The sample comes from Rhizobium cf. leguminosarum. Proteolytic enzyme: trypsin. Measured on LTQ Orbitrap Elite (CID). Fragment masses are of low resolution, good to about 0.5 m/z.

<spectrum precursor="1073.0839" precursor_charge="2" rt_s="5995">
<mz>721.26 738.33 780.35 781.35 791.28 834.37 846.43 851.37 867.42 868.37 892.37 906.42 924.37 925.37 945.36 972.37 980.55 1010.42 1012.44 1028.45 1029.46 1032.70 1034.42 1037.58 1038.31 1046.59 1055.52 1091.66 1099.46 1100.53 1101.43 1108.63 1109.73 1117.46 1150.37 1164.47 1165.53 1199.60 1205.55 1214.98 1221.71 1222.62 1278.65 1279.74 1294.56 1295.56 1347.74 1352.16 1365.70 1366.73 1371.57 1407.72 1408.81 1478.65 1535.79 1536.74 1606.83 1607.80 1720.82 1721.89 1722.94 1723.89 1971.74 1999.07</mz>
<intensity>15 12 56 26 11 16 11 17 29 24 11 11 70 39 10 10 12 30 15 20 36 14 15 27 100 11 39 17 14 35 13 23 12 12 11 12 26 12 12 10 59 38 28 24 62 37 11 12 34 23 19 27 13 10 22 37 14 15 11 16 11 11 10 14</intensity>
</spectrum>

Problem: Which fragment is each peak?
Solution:
780.35	y6
867.42	y7
924.37	y8
1037.58	y9
1165.53	y10
1294.56	y11
1407.72	y12
1478.65	y13
1535.79	y14
1606.83	y15
1720.82	y16
738.33	b8
851.37	b9
980.55	b10
1108.63	b11
1221.71	b12
1278.65	b13
1365.70	b14
1999.07	b19
906.42	y8-H2O
1091.66	b11-NH3
1347.74	b14-H2O
781.35	y6 iso1
925.37	y8 iso1
1109.73	b11 iso1
1222.62	b12 iso1
1279.74	b13 iso1
1295.56	y11 iso1
1366.73	b14 iso1
1408.81	y12 iso1
1607.80	y15 iso1

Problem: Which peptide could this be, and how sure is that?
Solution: IVVLNAGAIEQIGSPMELYK
Confidence: secure, 99%